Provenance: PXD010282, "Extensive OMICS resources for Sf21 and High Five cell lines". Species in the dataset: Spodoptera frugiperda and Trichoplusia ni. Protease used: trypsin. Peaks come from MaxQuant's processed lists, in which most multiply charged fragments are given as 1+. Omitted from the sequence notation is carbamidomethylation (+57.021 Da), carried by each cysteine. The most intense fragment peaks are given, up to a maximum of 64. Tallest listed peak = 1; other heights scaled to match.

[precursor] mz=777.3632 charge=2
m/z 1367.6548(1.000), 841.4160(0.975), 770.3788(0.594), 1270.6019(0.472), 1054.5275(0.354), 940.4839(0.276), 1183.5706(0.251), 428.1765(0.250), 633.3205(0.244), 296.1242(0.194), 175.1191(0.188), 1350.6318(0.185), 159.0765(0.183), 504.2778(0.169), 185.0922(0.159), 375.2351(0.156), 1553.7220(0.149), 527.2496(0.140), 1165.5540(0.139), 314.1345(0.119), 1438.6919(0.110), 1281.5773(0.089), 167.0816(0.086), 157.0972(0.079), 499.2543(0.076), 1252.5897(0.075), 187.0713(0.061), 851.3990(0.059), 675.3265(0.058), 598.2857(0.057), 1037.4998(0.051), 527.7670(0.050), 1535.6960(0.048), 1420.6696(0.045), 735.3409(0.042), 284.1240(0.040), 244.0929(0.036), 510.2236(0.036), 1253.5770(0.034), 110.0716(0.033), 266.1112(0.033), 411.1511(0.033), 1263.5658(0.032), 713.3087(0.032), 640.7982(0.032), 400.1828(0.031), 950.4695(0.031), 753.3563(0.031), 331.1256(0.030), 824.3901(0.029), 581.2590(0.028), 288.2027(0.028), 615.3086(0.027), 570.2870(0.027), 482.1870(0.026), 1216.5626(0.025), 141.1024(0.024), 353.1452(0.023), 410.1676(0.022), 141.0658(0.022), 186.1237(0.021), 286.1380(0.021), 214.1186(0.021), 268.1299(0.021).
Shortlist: {"DAPSENVAHEESLR": "high, 99%"}
Modified residues: none
Precursor error: +0.1 ppm
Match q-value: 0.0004
Peak assignments: immonium H at 110.0716, internal-PS-CO at 157.0972, a2 at 159.0765, internal-PS-H2O at 167.0816, y1 at 175.1191, internal-PS at 185.0922, internal-NV-CO at 186.1237, b2 at 187.0713, internal-NV at 214.1186, internal-EN at 244.0929, b3-H2O at 266.1112, b3 at 284.1240, y2 at 288.2027, internal-PSE-H2O at 296.1242, internal-PSE at 314.1345, internal-SEN at 331.1256, b4-H2O at 353.1452, y3 at 375.2351, internal-PSEN at 428.1765, b5-H2O at 482.1870, y4 at 504.2778, internal-PSENV at 527.2496, y9^2 at 527.7670, internal-PSENVA at 598.2857, y5-H2O at 615.3086, y5 at 633.3205, y12-H2O^2 at 675.3265, b7 at 713.3087, y6-NH3 at 753.3563, y6 at 770.3788, y7-NH3 at 824.3901, y7 at 841.4160, y8 at 940.4839, y9-NH3 at 1037.4998, y9 at 1054.5275, y10-H2O at 1165.5540, y10 at 1183.5706, y11-H2O at 1252.5897, y11-NH3 at 1253.5770, y11 at 1270.6019, y12-NH3 at 1350.6318, y12 at 1367.6548, y13-H2O at 1420.6696, y13 at 1438.6919, p at 1553.7220